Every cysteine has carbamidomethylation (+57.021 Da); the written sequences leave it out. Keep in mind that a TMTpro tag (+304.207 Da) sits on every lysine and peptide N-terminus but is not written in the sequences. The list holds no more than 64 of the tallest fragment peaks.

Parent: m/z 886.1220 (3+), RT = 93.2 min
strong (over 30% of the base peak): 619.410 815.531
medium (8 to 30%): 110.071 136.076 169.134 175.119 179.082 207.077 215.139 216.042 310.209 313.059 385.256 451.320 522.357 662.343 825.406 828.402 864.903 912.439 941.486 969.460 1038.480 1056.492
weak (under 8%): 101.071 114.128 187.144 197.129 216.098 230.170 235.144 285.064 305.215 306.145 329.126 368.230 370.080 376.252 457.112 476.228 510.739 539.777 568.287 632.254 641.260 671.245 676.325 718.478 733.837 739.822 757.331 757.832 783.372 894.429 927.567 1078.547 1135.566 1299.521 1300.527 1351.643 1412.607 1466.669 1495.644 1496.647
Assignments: y1 +K (451.320); y2 +A (522.357); y3 +P (619.410); y3^2 (310.209); y4 +V (718.478); y5 +P (815.531); b1 +A (376.252); b4 +NGD (662.343); b5 +Y (825.406); b6 +S (912.439); b7 +G (969.460); b8 +S (1056.492); b9 +Y(ph) (1299.521); b10 +L (1412.607); b6-H2O (894.429); b8-H2O (1038.480); b11-H2O (1495.644); internal PV-CO (169.134); internal LT-CO (187.144); internal PV (197.129); internal LT (215.139); internal SQ (216.098); immonium Q (101.071); immonium Y (136.076); immonium Y(ph) (216.042); intact tag (305.215); b9 isotope (1300.527); b11-H2O isotope (1496.647)
Potential peptides:
1) ANGDYSGSY(ph)LTLSQPVPAK [99%]
Mods: phosphorylation on Y9
Calculated mass: 2655.3442 Da
Backbone bonds with an ion: 13 of 18
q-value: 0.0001
From protein: Pleckstrin homology-like domain family B member 2 (PHLDB2, Q86SQ0)
Protein positions: 51-69
Neutral mass: 2655.344 Da

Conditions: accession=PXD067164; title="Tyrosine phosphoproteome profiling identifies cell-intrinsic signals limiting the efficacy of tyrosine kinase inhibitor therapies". In terms of species, the sample is from Homo sapiens. Recorded for this sample: material: cultured cancer cells; medium: RPMI-1640 with 10% FBS; extract: phosphotyrosine peptide immunoprecipitation then Fe-NTA enrichment. Enzymatic digestion was performed using trypsin. The fragmentation method was HCD, and the measurements were made on Orbitrap Exploris 480.